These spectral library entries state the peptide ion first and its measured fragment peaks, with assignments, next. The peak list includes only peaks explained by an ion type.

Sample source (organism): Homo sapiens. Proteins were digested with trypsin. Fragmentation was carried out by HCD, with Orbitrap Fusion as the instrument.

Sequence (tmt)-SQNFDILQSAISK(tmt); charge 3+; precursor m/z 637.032
(120.081 24) Imm-F
(198.087 7) internal QS-H2O
(201.123 2) internal IS
(216.097 3) internal QS
(230.170 19) tag ion
(242.150 6) internal LQ
(263.101 4) internal FD
(269.124 2) internal QSA-H2O
(287.135 2) internal QSA
(317.204 3) b1+
(376.275 44) y1+
(445.255 5) b2+
(463.308 46) y2+
(559.304 17) b3+
(576.391 31) y3+
(647.431 13) y4+
(706.373 4) b4+
(734.460 22) y5+
(821.399 100) b5+
(845.492 4) y6-NH3+
(862.524 6) y6+
(906.486 3) a6+
(934.486 40) b6+
(1047.577 11) b7+
Confidence: high, 99%